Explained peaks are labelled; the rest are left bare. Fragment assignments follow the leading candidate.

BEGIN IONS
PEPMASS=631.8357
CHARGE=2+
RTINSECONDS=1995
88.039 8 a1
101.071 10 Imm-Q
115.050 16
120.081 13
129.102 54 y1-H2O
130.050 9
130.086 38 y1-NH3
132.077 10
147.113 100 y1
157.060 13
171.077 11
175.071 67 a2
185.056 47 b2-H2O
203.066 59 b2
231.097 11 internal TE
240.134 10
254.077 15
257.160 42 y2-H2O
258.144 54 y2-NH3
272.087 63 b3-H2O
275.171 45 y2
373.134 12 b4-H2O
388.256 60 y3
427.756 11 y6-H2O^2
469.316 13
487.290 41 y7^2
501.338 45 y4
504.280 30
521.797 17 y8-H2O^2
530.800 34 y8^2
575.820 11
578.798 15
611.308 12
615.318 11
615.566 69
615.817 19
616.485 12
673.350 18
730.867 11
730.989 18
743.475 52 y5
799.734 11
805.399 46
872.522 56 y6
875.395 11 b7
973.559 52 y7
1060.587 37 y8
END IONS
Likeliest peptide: DSSTEK[GG]LLQK
Assignment confidence: firm, 99%
Mods: a diglycine remnant of ubiquitin on K6
Chemical formula: C52H91N15O21
Bond coverage: 8 of 9
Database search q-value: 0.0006
Species: Mus musculus
Order not shown by the fragments: D1-S2

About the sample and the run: Derived from Mus musculus. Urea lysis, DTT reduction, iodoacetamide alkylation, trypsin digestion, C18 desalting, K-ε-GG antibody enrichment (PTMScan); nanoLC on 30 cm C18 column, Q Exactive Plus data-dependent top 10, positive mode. Conditions of this sample: material: macrophages; treatment: lipopolysaccharide; extract: K-ε-GG ubiquitin remnant peptide enrichment. Protein cleavage by trypsin. The fragments were produced by HCD.